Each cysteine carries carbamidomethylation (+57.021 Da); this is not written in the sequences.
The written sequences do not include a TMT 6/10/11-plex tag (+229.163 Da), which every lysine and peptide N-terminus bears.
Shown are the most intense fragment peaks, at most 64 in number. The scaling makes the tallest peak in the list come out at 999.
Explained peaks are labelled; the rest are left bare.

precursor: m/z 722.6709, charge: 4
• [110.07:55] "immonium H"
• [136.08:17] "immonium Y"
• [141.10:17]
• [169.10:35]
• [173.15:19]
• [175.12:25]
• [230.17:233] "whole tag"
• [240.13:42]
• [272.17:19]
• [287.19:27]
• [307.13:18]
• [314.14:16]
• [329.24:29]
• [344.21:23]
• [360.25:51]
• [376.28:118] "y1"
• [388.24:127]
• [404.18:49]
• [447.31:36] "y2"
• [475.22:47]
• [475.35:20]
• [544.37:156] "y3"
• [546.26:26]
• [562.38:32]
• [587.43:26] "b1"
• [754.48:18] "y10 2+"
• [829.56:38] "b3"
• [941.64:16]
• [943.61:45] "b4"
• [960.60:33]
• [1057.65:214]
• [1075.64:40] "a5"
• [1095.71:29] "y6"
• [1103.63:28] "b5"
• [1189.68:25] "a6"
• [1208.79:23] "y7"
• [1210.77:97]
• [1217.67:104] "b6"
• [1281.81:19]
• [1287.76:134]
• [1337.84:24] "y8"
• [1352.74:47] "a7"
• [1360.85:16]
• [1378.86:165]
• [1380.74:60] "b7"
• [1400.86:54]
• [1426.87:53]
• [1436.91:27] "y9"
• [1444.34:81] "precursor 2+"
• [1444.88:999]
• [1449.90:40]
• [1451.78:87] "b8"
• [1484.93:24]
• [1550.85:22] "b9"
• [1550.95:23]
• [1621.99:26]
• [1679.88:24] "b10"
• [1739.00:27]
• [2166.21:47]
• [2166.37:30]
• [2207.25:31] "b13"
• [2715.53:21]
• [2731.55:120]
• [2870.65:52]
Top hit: KLENCNYAVELGKHPAK (confidence 0.99)
Elemental formula: C118[13C]16H219N29[15N]4O34S | Theoretical neutral mass: 2886.6561 Da | Precursor mass error: -0.6 ppm | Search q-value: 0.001 | Protein: Plastin-3 (PLS3, P13797) | Precursor neutral mass: 2886.654 Da | Stretches of unproven order: L2-E3, G12-K13

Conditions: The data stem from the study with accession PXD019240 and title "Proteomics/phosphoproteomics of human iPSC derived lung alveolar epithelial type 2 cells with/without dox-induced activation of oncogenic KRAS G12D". The sample originates from Homo sapiens. The sample: strain: iPSC line with NKX2-1 GFP and SFTPC tdTomato reporters; material: iPSC-derived alveolar epithelial type 2 cells; genotype: doxycycline-inducible KRAS G12D in AAVS1; extract: whole proteome; tmt mix: doxycycline vs vehicle. Digest: trypsin. Analysis was carried out on Q Exactive HF-X. Fragment peaks have been charge-reduced to 1+ wherever their charge could be determined.